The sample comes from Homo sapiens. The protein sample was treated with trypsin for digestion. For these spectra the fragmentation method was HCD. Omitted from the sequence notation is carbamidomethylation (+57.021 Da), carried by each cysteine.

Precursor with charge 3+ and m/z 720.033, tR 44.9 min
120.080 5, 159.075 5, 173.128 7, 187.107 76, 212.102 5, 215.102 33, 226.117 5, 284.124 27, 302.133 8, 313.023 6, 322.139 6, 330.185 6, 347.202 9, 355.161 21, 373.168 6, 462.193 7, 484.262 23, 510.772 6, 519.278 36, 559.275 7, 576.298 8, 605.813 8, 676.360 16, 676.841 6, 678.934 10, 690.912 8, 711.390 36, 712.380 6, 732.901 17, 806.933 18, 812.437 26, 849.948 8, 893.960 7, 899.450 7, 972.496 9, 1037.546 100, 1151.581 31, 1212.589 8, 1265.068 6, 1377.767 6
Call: DVSASSFISLNPQTGAVHATR
Reliability: secure, 99%
Share of listed intensity explained: 81%
From protein: Protocadherin gamma-C4 (PCDHGC4, Q9Y5F7)
Species: Homo sapiens
Fragment matches:
ion	m/z
y_10+	1037.546
a_2+	187.107
y_10++	519.278
y_7+	711.390
b_2+	215.102
y_11+	1151.581
b_3-H2O+	284.124
y_8+	812.437
y_4+	484.262
b_4-H2O+	355.161
y_14++	732.901
y_13++	676.360
y_3+	347.202
y_19++	972.496
b_3+	302.133
y_16++	849.948
y_11++	576.298
internal SSF	322.139
b_4+	373.168
y_10-NH3++	510.772
imm(F)	120.080
internal NP	212.102
internal SA	159.075
internal PQ	226.117